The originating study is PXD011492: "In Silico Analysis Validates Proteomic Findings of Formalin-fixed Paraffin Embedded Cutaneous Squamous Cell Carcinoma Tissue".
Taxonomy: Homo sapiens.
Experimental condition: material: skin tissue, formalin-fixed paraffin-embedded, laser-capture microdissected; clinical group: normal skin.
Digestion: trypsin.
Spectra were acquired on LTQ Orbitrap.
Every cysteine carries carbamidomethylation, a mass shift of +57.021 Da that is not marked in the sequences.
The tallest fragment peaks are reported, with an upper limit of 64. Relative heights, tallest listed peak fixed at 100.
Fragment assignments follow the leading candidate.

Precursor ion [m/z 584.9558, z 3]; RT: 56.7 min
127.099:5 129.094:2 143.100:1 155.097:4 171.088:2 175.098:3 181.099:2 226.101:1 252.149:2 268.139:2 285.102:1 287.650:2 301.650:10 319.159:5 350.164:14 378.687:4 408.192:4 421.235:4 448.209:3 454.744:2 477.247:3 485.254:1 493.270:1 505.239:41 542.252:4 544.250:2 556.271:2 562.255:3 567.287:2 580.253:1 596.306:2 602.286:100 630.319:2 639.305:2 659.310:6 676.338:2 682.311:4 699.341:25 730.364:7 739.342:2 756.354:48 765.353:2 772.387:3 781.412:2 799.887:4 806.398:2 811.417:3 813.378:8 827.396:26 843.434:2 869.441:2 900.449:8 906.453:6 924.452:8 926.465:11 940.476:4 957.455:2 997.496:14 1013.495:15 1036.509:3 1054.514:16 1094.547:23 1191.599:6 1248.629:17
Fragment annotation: [(699.34, "y7"), (756.35, "y8"), (378.69, "y8(2+)"), (827.40, "y9"), (940.48, "y10"), (813.38, "b8"), (926.47, "b9"), (997.50, "b10"), (1054.51, "b11"), (567.29, "y6-NH3"), (682.31, "y7-NH3"), (739.34, "y8-NH3"), (1036.51, "b11-H2O")]
Hits: {"YPGPTAEPLAGDRPPTGG": "very low, 35%"}
Observed mass: 1751.846 Da